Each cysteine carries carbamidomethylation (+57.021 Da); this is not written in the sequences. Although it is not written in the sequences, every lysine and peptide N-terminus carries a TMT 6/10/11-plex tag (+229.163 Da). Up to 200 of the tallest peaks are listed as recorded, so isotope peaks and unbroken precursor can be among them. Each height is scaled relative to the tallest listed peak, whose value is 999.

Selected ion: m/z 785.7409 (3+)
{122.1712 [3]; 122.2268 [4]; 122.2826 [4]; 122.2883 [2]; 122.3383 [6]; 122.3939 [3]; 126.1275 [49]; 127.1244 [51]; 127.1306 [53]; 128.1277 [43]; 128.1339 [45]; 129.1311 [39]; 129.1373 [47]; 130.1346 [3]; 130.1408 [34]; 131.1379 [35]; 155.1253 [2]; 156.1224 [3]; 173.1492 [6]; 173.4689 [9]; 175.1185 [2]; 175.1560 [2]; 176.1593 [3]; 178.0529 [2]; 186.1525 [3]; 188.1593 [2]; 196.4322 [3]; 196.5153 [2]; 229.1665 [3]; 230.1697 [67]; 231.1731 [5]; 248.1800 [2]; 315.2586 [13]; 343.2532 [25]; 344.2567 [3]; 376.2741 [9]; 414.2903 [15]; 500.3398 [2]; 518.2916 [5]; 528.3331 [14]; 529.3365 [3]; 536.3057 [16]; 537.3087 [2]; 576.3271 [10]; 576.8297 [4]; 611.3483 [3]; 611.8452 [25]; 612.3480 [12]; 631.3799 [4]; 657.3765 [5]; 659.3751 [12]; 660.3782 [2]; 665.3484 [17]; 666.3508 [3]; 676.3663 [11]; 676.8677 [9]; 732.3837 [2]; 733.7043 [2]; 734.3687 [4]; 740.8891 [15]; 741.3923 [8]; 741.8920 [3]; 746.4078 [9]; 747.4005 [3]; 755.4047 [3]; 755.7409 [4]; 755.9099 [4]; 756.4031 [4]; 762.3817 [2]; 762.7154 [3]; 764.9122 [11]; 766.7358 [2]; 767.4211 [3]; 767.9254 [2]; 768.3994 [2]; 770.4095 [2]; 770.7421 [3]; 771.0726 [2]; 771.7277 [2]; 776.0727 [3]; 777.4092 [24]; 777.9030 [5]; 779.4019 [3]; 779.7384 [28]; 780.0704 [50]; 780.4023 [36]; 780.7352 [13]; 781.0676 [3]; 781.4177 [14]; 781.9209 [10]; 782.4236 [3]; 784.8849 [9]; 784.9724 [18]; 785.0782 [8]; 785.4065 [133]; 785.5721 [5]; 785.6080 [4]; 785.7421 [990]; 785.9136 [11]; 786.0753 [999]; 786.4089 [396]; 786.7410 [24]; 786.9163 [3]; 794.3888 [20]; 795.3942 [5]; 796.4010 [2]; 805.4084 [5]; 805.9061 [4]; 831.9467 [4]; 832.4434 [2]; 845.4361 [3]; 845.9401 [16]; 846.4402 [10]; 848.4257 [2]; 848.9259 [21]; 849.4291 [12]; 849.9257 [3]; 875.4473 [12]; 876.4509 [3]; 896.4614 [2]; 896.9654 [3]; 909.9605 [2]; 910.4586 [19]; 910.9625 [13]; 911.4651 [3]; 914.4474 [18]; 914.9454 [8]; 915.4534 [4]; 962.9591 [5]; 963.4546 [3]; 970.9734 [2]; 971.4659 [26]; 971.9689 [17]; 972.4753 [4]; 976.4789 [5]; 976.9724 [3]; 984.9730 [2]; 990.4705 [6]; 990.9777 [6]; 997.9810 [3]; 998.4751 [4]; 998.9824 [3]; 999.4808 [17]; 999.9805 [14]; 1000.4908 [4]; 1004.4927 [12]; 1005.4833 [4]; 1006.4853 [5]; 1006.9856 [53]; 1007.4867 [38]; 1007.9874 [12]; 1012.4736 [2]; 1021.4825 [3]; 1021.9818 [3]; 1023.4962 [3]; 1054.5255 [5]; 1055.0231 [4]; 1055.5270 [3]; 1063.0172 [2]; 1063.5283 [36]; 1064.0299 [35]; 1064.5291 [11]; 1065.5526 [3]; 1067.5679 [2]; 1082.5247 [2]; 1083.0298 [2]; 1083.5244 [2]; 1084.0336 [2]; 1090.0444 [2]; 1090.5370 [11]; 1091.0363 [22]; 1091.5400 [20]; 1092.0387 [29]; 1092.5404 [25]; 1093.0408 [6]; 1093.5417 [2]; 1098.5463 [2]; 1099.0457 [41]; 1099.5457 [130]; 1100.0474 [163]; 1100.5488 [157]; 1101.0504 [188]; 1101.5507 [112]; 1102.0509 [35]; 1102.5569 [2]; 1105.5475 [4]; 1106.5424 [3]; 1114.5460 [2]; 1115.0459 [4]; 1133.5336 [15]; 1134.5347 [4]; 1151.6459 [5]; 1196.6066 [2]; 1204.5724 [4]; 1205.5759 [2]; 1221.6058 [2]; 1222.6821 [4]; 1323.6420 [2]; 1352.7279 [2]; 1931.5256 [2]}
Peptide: LANMSEEEAKEECK
Confidence: high, 99%
Elemental formula: C90[13C]12H170N21[15N]3O34S2
Precursor error: -2.4 ppm
Explained intensity: 71%
Bond coverage: 13 of 13
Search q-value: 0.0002
Protein's organism: Chaetomium thermophilum
Order taken from the database: none
Marked peaks: 786.0753 p^3+ 13C, 785.7421 p^3+, 786.4089 p^3+ 13C2, 230.1697 whole tag, 127.1306 reporter ion, 1006.9856 y13^2+, 127.1244 reporter ion, 780.0704 p-17^3+, 126.1275 reporter ion, 129.1373 reporter ion, 128.1339 reporter ion, 128.1277 reporter ion, 129.1311 reporter ion, 1007.4867 y13^2+ 13C, 780.4023 p-17^3+ 13C, 131.1379 reporter ion, 130.1408 reporter ion, 779.7384 p-18^3+, 971.4659 y12^2+, 343.2532 b1, 611.8452 y6^2+, 786.7410 p^3+ 13C3, 848.9259 y10^2+, 794.3888 y4, 910.4586 b12^2+, 914.4474 y11^2+, 971.9689 y12^2+ 13C, 665.3484 y3, 536.3057 y2, 845.9401 b11^2+, 414.2903 b2, 1133.5336 b8, 740.8891 y8^2+, 781.4177 b10^2+, 528.3331 b3, 780.7352 p-17^3+ 13C2, 910.9625 b12^2+ 13C, 315.2586 a1, 612.3480 y6^2+ 13C, 659.3751 b4, 849.4291 y10^2+ 13C, 1007.9874 y13^2+ 13C2, 1004.4927 b7, 875.4473 b6, 676.3663 y7^2+, 846.4402 b11^2+ 13C, 781.9209 b10^2+ 13C, 576.3271 y5^2+, 376.2741 y1, 676.8677 y7^2+ 13C, 746.4078 b5, 914.9454 y11^2+ 13C, 741.3923 y8^2+ 13C, 990.4705 b13^2+, 990.9777 b13^2+ 13C, 231.1731 whole tag 13C, 1151.6459 y5, 795.3942 y4 13C, 518.2916 y2-18, 805.4084 y9^2+, 962.9591 y12-17^2+, 972.4753 y12^2+ 13C2, 915.4534 y11^2+ 13C2, 1204.5724 b9, 805.9061 y9^2+ 13C, 998.4751 y13-17^2+, 1134.5347 b8 13C, 576.8297 y5^2+ 13C, 1222.6821 y6, 631.3799 a4, 344.2567 b1 13C, 963.4546 y12-17^2+ 13C, 876.4509 b6 13C, 741.8920 y8^2+ 13C2, 130.1346 reporter ion, 781.0676 p-17^3+ 13C3, 666.3508 y3 13C, 911.4651 b12^2+ 13C2, 529.3365 b3 13C, 782.4236 b10^2+ 13C2, 997.9810 y13-18^2+, 849.9257 y10^2+ 13C2, 998.9824 y13-17^2+ 13C, 537.3087 y2 13C, 1205.5759 b9 13C, 500.3398 a3, 796.4010 y4 13C2, 660.3782 b4 13C

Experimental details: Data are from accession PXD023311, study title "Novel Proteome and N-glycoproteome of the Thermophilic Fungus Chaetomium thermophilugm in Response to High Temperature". The sample was taken from Thermochaetoides thermophila. Conditions of this sample: strain: CGMCC 3.17990; material: mycelium; medium: CCM medium; time: 3 days growth; temperature: 30, 50 and 55 °C mixed in one TMT set; fraction: 3. Proteins were proteolysed with trypsin. The instrument in this experiment was Q Exactive Plus; ions were fragmented by HCD.